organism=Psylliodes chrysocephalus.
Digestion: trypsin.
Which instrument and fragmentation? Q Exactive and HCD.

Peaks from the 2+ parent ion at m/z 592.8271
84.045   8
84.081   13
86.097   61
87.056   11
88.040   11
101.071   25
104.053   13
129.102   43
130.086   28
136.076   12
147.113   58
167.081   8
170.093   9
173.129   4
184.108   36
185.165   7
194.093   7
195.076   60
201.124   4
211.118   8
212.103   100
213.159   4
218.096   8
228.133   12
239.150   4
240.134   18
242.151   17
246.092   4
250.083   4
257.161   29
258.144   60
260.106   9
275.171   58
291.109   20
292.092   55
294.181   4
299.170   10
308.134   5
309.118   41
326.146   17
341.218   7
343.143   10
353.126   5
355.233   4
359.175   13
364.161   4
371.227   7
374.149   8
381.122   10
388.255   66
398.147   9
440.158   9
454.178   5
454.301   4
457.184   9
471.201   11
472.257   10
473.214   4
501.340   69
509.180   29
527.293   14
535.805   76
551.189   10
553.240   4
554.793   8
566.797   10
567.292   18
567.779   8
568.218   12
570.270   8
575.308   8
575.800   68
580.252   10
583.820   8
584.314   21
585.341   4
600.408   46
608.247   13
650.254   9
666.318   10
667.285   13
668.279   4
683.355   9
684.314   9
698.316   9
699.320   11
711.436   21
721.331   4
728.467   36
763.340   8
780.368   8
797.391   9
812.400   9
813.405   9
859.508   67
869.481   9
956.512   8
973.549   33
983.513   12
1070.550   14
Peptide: NPNMQVLLQK [near certain, 99%]
Mods: none | Matched intensity: 73% | Protein: Uncharacterized protein (PSYICH_LOCUS13462, A0A9P0GL72) | Protein positions: 164-173
Peak assignments: y1 = 147.113 | y2 = 275.171 | y3 = 388.255 | y4 = 501.340 | y5 = 600.408 | y6 = 728.467 | y7 = 859.508 | y8 = 973.549 | y9^2 = 535.805 | b2 = 212.103 | b3 = 326.146 | b4 = 457.184 | b6 = 684.314 | b7 = 797.391 | y1-H2O = 129.102 | y1-NH3 = 130.086 | y2-H2O = 257.161 | y2-NH3 = 258.144 | y3-NH3 = 371.227 | y6-NH3 = 711.436 | y9-NH3^2 = 527.293 | b2-H2O = 194.093 | b2-NH3 = 195.076 | b3-H2O = 308.134 | b3-NH3 = 309.118 | b4-NH3 = 440.158 | b5-NH3 = 568.218 | b6-NH3 = 667.285 | b7-NH3 = 780.368 | a1 = 87.056 | a2 = 184.108 | prec-H2O^2 = 583.820 | prec-NH3^2 = 584.314 | VL-CO internal = 185.165 | VL internal = 213.159 | NM-CO internal = 218.096 | QV internal = 228.133 | LQ internal = 242.151 | NM internal = 246.092 | MQ internal = 260.106 | QVL internal = 341.218 | PNM internal = 343.143 | LLQ internal = 355.233 | MQV internal = 359.175 | NMQ internal = 374.149 | QVLL internal = 454.301 | PNMQ internal = 471.201 | MQVL internal = 472.257 | NMQV internal = 473.214 | PNMQV internal = 570.270 | PNMQVL internal = 683.355 | immonium Q-NH3 = 84.045 | immonium K-NH3 = 84.081 | immonium L/I = 86.097 | immonium Q = 101.071 | immonium M = 104.053